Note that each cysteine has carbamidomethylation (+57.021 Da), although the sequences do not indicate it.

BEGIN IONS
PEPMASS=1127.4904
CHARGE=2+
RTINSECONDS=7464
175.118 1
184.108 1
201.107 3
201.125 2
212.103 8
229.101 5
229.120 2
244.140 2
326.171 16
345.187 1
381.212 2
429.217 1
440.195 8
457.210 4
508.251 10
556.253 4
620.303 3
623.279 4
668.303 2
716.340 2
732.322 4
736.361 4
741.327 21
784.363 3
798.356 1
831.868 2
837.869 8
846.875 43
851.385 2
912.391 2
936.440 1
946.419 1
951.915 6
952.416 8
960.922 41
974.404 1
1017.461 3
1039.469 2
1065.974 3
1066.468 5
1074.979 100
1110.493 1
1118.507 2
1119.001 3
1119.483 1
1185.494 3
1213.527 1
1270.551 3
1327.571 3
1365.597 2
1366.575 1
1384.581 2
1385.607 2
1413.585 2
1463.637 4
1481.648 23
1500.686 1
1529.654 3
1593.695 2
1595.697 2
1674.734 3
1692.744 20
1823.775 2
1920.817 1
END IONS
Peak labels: -
Possible peptides: no reliable match
Precursor neutral mass: 2252.966 Da

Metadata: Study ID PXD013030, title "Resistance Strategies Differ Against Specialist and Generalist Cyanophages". Conditions of this sample: organism: Synechococcus; treatment: uninfected. Digestion protease: trypsin. Instrument = Q Exactive; fragmentation = HCD.